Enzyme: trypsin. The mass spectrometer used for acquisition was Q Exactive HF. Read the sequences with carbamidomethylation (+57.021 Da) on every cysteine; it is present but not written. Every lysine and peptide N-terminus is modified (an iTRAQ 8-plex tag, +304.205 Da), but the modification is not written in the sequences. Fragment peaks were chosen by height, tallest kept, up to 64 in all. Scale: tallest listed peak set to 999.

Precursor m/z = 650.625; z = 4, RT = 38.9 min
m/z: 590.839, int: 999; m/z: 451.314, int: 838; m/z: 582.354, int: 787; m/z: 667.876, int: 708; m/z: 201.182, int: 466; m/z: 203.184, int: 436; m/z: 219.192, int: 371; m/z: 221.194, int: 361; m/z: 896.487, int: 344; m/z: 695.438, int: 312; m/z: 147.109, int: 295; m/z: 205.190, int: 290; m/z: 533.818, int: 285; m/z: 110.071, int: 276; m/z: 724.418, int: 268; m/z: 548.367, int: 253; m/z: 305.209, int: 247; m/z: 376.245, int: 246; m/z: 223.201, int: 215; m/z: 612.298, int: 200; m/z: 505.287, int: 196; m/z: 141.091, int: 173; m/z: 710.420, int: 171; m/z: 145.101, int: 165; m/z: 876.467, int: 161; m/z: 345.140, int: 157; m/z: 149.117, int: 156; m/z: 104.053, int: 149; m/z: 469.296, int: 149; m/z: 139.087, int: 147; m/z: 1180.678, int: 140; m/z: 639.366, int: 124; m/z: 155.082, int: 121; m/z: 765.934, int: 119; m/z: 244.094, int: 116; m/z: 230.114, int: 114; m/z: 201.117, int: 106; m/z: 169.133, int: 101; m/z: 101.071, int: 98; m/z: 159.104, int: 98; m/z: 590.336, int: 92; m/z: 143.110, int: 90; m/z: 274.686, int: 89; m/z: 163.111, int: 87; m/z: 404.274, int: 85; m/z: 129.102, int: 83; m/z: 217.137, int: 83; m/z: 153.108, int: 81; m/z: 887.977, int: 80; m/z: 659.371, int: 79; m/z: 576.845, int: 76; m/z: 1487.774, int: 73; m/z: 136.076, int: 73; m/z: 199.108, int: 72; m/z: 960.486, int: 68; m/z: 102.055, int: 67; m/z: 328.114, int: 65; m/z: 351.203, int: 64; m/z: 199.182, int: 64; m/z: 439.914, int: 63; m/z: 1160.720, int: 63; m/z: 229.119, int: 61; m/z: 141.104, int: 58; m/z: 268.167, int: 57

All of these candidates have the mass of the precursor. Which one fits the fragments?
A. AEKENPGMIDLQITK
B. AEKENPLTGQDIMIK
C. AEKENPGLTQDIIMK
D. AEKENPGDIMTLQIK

It is C, AEKENPGLTQDIIMK.

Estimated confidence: 0.99
Labelled peaks: Q immonium (101.071), E immonium (102.055), M immonium (104.053), int(PG) (155.082), int(DI) (229.119), int(TQ) (230.114), tag ion (305.209), int(TQD) (345.140), b1 (376.245), y1 (451.314), b3++ (469.296), b2 (505.287), b4++ (533.818), y2 (582.354), b5++ (590.839), int(PGLTQD) (612.298), b6++ (639.366), b7-NH3++ (659.371), b7++ (667.876), y3 (695.438), b8++ (724.418), b9-H2O++ (765.934), b11-NH3++ (887.977), b11++ (896.487), b5 (1180.678)